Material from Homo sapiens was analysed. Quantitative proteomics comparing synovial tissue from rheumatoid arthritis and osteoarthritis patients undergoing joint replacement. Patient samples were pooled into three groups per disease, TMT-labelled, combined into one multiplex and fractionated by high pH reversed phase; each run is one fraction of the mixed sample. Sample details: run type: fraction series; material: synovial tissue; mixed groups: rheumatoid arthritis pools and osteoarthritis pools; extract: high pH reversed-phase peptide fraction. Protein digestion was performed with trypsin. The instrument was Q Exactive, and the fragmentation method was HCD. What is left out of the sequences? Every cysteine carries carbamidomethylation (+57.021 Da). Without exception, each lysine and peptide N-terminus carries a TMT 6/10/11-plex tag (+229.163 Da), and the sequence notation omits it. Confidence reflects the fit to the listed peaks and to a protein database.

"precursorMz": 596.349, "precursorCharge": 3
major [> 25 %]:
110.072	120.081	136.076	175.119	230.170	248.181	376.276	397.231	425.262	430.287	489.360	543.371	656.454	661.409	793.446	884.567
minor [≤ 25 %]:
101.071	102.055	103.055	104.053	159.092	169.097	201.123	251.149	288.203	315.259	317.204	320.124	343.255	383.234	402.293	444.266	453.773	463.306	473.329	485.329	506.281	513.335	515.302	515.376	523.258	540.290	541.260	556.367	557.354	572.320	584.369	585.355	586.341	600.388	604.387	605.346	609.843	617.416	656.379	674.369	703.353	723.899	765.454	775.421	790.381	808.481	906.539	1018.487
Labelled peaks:
110.072 Imm-H
136.076 Imm-Y
175.119 y1
230.170 whole tag
288.203 y2
317.204 b1
402.293 a2
425.262 y3
430.287 b2
515.376 a3
523.258 y4-NH3
540.290 y4
543.371 b3
656.454 b4
703.353 y5
790.381 y6
884.567 b6
Ranking:
1. SLILLDLSYN(+0.98)HLR	99%
Chemical formula: C79[13C]4H136N19[15N]O23 | Matched intensity: 39% | Cleavages seen: 11 of 12 | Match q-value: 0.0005 | Neutral mass: 1786.025 Da